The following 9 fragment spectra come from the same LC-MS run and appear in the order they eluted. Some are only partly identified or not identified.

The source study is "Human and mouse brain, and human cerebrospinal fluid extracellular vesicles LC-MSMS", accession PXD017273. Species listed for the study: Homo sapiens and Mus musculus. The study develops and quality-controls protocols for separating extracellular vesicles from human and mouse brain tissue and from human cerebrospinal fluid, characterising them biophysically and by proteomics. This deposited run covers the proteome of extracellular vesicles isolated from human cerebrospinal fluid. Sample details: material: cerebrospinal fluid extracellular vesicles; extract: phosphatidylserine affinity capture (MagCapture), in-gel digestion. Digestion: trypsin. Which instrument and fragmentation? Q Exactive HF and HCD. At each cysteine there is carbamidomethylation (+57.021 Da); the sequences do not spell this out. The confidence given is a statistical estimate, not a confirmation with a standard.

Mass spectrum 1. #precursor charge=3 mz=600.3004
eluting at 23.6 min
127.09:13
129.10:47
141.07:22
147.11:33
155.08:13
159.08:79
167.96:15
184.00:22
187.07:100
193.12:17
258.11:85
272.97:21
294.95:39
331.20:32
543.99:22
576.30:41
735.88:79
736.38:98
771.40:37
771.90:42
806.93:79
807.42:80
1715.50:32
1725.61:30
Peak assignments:
  147.11 y1 +K
  331.20 y3 +PS
  576.30 y6 +ASS
  735.88 y15^2
  771.40 y16^2 +A
  187.07 b2 +GE
  258.11 b3 +A
  129.10 y1-H2O
  159.08 a2
  127.09 internal PG-CO
  155.08 internal PG
  736.38 y15^2 isotope
  771.90 y16^2 isotope
Candidates:
1. GEAAAE(+14.02)RPGEAAVASSPSK - 20%
2. GEAAAERPGE(+14.02)AAVASSPSK - 20%
The doubt is over which residue is modified.

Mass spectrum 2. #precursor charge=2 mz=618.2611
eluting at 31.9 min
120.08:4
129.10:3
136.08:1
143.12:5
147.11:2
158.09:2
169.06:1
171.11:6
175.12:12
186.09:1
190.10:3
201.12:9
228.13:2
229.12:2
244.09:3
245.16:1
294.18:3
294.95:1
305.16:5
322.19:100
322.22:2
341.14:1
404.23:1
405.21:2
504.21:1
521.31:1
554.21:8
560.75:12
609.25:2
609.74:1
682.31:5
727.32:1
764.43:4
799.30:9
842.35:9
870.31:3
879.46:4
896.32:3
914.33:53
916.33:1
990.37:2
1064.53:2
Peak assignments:
  175.12 y1 +R
  322.19 y2 +F
  682.31 y6
  504.21 y9^2 +TSD(+21.98)
  560.75 y10^2 +I
  229.12 b2 +DI
  554.21 b5 +TSD(+21.98)
  799.30 b8 +TSG
  914.33 b9 +D
  158.09 y1-NH3
  305.16 y2-NH3
  990.37 y9-NH3
  896.32 b9-H2O
  201.12 a2
  609.25 p-H2O^2
  609.74 p-NH3^2
  120.08 F immonium
Candidates:
1. DITSDTSGDFR with a sodium ion in place of a proton (+21.982 Da); the site is not settled - 90%

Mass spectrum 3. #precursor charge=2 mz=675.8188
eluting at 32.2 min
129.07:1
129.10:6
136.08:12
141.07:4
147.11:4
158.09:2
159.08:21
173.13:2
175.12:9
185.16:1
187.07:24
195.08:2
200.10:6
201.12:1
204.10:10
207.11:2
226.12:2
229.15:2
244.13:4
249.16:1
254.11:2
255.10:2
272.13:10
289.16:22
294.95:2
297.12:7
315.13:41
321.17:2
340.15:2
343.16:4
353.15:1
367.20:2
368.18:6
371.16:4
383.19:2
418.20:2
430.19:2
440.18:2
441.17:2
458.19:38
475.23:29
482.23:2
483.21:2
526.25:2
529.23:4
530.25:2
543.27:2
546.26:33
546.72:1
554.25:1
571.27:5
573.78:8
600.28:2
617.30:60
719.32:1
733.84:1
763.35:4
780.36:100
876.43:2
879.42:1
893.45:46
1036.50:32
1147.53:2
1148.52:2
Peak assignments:
  175.12 y1 +R
  289.16 y2 +N
  418.20 y3 +E
  475.23 y4 +G
  546.26 y5 +A
  617.30 y6 +A
  780.36 y7 +Y
  893.45 y8 +L
  1036.50 y9 +E(+14.02)
  187.07 b2 +DA
  315.13 b3 +Q
  458.19 b4 +E(+14.02)
  571.27 b5 +L
  158.09 y1-NH3
  272.13 y2-NH3
  529.23 y5-NH3
  600.28 y6-NH3
  1147.53 y10-NH3
  573.78 y10-H2O^2
  297.12 b3-H2O
  440.18 b4-H2O
  441.17 b4-NH3
  554.25 b5-NH3
  159.08 a2
  430.19 a4
  543.27 a5
  129.07 internal AG
  200.10 internal AQ
  343.16 internal AQE(+14.02)
  136.08 Y immonium
Candidates:
1. DAQE(+14.02)LYAAGENR - 90%

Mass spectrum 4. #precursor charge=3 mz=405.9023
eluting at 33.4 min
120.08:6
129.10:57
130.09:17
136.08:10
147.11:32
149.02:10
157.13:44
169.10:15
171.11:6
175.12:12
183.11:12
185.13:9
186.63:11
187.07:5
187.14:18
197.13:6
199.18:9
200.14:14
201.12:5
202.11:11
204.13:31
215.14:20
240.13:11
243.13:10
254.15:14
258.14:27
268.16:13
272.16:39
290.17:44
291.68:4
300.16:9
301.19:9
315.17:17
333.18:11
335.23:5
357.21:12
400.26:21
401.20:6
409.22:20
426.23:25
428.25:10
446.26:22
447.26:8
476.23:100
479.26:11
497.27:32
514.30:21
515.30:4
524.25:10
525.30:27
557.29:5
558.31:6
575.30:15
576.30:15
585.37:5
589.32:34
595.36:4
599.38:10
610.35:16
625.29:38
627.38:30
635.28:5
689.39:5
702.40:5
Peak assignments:
  147.11 y1 +K
  290.17 y2 +E(+14.02)
  476.23 y4 +GE
  589.32 y5 +L
  702.40 y6 +L
  200.14 b2 +KA
  301.19 b3 +T
  400.26 b4 +V
  514.30 b5 +N
  627.38 b6 +L
  129.10 y1-H2O
  130.09 y1-NH3
  272.16 y2-H2O
  401.20 y3-H2O
  183.11 b2-NH3
  497.27 b5-NH3
  610.35 b6-NH3
  599.38 a6
  300.16 internal LGE
  315.17 internal TVN
  428.25 internal TVNL
Candidates:
1. KATVNLLGEE(+14.02)K - 85%

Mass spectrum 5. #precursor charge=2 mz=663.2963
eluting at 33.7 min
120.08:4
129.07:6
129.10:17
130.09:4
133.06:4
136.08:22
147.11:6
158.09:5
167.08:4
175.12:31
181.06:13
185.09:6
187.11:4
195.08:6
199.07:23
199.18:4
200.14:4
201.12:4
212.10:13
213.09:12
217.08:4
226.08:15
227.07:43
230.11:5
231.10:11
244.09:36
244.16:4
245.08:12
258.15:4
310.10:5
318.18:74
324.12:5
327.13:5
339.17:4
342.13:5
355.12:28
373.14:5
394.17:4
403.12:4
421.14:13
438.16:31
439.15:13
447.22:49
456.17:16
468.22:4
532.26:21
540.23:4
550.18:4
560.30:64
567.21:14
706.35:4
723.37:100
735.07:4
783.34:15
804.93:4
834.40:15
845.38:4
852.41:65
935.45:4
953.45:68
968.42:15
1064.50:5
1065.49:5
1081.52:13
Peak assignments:
  175.12 y1 +R
  318.18 y2 +E(+14.02)
  447.22 y3 +E
  560.30 y4 +L
  723.37 y5 +Y
  852.41 y6 +E
  953.45 y7 +T
  1081.52 y8 +Q
  245.08 b2 +ED
  158.09 y1-NH3
  834.40 y6-H2O
  935.45 y7-H2O
  532.26 y8-H2O^2
  227.07 b2-H2O
  355.12 b3-H2O
  456.17 b4-H2O
  217.08 a2
  212.10 internal QT-H2O
  213.09 internal TE-H2O
  230.11 internal QT
  231.10 internal TE
  244.09 internal DQ
  136.08 Y immonium
Candidates:
1. EDQTEYLEE(+14.02)R - 85%

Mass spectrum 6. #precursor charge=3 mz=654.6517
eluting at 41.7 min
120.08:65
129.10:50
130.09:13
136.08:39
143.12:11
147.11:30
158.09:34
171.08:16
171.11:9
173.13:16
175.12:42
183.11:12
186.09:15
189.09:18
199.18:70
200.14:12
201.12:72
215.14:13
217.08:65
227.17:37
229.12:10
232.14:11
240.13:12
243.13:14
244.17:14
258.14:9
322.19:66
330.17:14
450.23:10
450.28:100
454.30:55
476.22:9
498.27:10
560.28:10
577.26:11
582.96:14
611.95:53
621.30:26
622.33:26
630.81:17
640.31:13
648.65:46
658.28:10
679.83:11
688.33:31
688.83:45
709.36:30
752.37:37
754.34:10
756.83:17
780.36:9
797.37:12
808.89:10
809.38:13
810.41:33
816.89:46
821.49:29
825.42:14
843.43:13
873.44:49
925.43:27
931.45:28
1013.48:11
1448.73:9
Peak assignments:
  147.11 y1 +K
  450.28 y3 +FR
  622.33 y5 +GD
  709.36 y6 +S
  810.41 y7 +T
  925.43 y8 +D
  688.33 y12^2
  752.37 y13^2 +K
  816.89 y14^2 +E
  873.44 y15^2 +L
  217.08 b2 +TD
  330.17 b3 +L
  756.83 b14^2
  129.10 y1-H2O
  130.09 y1-NH3
  189.09 a2
  648.65 p-H2O^3
  120.08 F immonium
  688.83 y12^2 isotope
Candidates:
1. TDLEKDIISDTSGDFRK + a sodium ion in place of a proton (+21.982 Da) (site open) - 90%

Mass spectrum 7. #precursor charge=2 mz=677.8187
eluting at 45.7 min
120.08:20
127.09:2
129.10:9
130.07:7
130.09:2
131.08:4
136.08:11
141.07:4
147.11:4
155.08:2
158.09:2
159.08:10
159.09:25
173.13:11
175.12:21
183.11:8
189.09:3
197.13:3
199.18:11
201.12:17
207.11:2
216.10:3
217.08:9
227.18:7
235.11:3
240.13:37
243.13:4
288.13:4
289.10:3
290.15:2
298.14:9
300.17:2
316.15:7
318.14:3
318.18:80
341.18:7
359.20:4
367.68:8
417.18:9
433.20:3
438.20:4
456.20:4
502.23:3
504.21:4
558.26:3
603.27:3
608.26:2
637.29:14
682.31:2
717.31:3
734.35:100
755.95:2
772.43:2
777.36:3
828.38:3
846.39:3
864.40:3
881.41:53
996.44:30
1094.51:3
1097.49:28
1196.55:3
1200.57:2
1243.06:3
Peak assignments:
  175.12 y1 +R
  318.18 y2 +E(+14.02)
  433.20 y3 +D
  637.29 y5 +GF
  734.35 y6 +P
  367.68 y6^2
  881.41 y7 +F
  996.44 y8 +D
  1097.49 y9 +T
  1196.55 y10 +V
  159.08 b2 +GT
  158.09 y1-NH3
  300.17 y2-H2O
  141.07 b2-H2O
  240.13 b3-H2O
  341.18 b4-H2O
  456.20 b5-H2O
  131.08 a2
  127.09 internal PG-CO
  155.08 internal PG
  173.13 internal TV-CO
  183.11 internal TV-H2O
  189.09 internal TD-CO
  201.12 internal TV
  217.08 internal TD
  298.14 internal VTD-H2O
  316.15 internal VTD
  417.18 internal DFPG
  120.08 F immonium
Candidates:
1. GTVTDFPGFDE(+14.02)R - 90%

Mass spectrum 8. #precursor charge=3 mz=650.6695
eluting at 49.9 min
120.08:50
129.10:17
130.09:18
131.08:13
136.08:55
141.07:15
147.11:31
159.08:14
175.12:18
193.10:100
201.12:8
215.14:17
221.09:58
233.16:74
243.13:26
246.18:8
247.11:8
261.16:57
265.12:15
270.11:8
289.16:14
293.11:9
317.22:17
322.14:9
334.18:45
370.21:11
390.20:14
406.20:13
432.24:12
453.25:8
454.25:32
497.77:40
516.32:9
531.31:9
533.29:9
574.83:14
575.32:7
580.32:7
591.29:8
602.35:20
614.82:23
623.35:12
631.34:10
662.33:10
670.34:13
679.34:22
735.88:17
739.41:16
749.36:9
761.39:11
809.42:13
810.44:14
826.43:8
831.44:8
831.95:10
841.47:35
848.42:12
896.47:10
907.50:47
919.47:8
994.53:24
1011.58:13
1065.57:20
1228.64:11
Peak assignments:
  175.12 y1 +R
  516.32 y4 +LLD
  631.34 y5 +D
  841.47 y7 +PL
  1011.58 y9 +GI
  574.83 y10^2 +H
  623.35 y11^2 +P
  831.44 y15^2
  159.08 b2 +GT
  141.07 b2-H2O
  270.11 b3-H2O
  131.08 a2
  831.95 y15^2 isotope
Candidates:
1. GTEDITSPHGIPLDLLDR picked at isotope +1 - 90%

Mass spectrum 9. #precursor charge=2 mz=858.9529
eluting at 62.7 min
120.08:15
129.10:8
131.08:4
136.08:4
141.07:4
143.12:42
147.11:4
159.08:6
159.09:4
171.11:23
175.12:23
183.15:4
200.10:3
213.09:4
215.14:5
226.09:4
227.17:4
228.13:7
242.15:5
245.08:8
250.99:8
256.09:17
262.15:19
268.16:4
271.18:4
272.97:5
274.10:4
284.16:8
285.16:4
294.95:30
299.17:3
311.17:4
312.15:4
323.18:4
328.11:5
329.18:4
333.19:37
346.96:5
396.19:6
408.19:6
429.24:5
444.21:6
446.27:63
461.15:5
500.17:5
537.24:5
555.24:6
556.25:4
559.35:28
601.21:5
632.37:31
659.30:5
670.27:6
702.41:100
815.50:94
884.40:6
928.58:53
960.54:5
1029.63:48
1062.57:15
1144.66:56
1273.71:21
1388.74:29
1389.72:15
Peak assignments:
  175.12 y1 +R
  262.15 y2 +S
  333.19 y3 +A
  446.27 y4 +L
  559.35 y5 +I
  702.41 y6 +E(+14.02)
  815.50 y7 +I
  928.58 y8 +L
  1029.63 y9 +T
  1144.66 y10 +D
  1273.71 y11 +E
  1388.74 y12 +D
  171.11 b2 +GL
  228.13 b3 +G
  329.18 b4 +T
  444.21 b5 +D
  429.24 y4-NH3
  311.17 b4-H2O
  555.24 b6-H2O
  670.27 b7-H2O
  884.40 b9-H2O
  143.12 a2
  131.08 internal GT-CO
  141.07 internal GT-H2O
  159.08 internal GT
  215.14 internal TL
  227.17 internal LI
  245.08 internal DE
  256.09 internal GTD-H2O
  274.10 internal GTD
  461.15 internal TDED
Candidates:
1. GLGTDEDTLIE(+14.02)ILASR - 90%